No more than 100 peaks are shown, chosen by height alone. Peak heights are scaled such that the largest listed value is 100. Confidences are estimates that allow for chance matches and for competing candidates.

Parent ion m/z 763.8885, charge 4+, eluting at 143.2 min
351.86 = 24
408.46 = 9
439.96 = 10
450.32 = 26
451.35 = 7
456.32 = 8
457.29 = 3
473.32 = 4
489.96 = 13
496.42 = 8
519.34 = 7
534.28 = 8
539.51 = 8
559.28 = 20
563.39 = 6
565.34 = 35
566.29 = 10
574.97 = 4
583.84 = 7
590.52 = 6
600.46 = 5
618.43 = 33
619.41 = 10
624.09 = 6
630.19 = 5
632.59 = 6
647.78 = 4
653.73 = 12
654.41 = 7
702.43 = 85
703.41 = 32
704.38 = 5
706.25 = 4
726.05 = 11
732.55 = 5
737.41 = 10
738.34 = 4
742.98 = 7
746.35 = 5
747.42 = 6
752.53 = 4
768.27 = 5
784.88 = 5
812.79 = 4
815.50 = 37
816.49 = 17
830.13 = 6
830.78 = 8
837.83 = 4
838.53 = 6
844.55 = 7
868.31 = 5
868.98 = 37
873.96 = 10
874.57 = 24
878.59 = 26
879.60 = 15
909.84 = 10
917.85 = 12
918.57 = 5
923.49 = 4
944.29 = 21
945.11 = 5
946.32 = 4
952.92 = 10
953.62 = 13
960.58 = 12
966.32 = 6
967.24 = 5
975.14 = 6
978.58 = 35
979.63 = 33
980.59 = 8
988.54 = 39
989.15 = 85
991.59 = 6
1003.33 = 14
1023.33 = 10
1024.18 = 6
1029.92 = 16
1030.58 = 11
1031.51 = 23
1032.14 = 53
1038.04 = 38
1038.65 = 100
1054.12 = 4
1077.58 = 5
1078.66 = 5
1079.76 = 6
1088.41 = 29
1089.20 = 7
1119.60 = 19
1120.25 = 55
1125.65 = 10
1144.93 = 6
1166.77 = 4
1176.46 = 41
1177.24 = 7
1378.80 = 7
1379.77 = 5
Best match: (tmt)-DSSVFILGNTDRPDASAVYLHDFQR
Conf.: firm
Mods: a TMT 6/10/11-plex tag on the N-terminus
Elemental formula: C132[13C]4H207N36[15N]O43
Monoisotopic mass: 3051.5253 Da
Error: -0.1 ppm
Bonds covered: 16 of 24
Species: Homo sapiens
Observed mass: 3051.525 Da
Order not shown by the fragments: D1-S3, F5-I6, N9-D11, R12-D14, Q24-R25
Matched peaks: 702.43: y5, 1176.46: b20++, 988.54: b17++, 1038.04: b18++, 815.50: y6, 565.34: y4, 978.58: y7, 618.43: b4, 703.41: y5 iso1, 1088.41: y19++, 878.59: b6, 450.32: y3, 351.86: y5++, 1031.51: y18++, 944.29: b16-H2O++, 559.28: y14+++, 1119.60: b19++, 879.60: b6 iso1, 1003.33: y17++, 489.96: y7++, 960.58: y7-H2O or b24+++, 917.85: b23+++, 1030.58: b8-H2O, 726.05: y19+++, 566.29: y4 iso1, 873.96: b14++, 439.96: b6++, 952.92: b16++, 909.84: b15++, 619.41: b4 iso1, 408.46: y6++, 1378.80: b11, 519.34: b3, 451.35: y3 iso1, 991.59: b7, 1077.58: y8, 1379.77: b11 iso1, 600.46: b4-H2O, 1078.66: y8 iso1

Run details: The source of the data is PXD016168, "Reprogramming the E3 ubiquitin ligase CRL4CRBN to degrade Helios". The biological material was derived from Homo sapiens. Sample conditions: run type: fraction series; strain: Jurkat; material: cells; health: T-cell acute lymphoblastic leukemia cell line; time: 4 hours; tmt channels: vehicle (DMSO) x3, ALV1 1 µM, ALV2 1 µM; fraction: 22. Digested with trypsin. Which instrument and fragmentation? Orbitrap Fusion Lumos and CID. Fragments were measured at unit resolution, so match them within 0.5 m/z.